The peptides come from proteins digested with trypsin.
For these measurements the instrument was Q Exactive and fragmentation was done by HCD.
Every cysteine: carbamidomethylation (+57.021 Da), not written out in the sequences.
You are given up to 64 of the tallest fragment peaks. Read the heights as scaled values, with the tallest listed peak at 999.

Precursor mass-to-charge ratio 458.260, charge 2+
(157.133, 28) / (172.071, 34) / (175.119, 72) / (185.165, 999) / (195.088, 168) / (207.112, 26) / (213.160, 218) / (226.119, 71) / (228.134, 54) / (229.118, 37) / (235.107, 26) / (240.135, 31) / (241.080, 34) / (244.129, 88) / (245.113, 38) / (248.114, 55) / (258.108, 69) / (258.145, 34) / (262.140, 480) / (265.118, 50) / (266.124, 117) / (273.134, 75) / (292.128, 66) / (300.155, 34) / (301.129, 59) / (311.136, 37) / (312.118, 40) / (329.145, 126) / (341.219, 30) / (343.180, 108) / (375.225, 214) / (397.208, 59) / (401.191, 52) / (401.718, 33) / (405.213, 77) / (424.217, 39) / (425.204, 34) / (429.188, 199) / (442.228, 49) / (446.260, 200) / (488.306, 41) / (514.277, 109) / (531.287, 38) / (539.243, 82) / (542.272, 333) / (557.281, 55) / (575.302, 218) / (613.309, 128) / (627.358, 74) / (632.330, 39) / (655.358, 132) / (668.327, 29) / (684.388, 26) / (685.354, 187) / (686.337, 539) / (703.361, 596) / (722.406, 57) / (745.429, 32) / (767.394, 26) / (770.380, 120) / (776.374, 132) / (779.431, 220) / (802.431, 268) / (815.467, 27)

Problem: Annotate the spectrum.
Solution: 262.140 is y(2), 375.225 is y(3), 446.260 is y(4), 575.302 is y(5), 703.361 is y(6), 802.431 is y(7), 401.718 is y(7) 2+, 213.160 is b(2), 341.219 is b(3), 244.129 is y(2)-H2O, 245.113 is y(2)-NH3, 685.354 is y(6)-H2O, 686.337 is y(6)-NH3, 343.180 is y(6)-H2O 2+, 185.165 is a(2), 228.134 is VQ internal, 229.118 is ID internal, 258.108 is QE internal, 300.155 is AID internal, 311.136 is QEA-H2O internal, 329.145 is QEA internal, 442.228 is QEAI internal

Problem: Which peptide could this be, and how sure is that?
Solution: LVQEAIDK
Posterior probability: 99%
Lower-ranked matches: none in contention
Apparently also in the isolation window: HGAYLLDK (2+), giving 195.088 is b(2), 266.124 is b(3), 429.188 is b(4), 488.306 is y(4), 542.272 is b(5), 655.358 is b(6), 722.406 is y(6), 770.380 is b(7), 779.431 is y(7)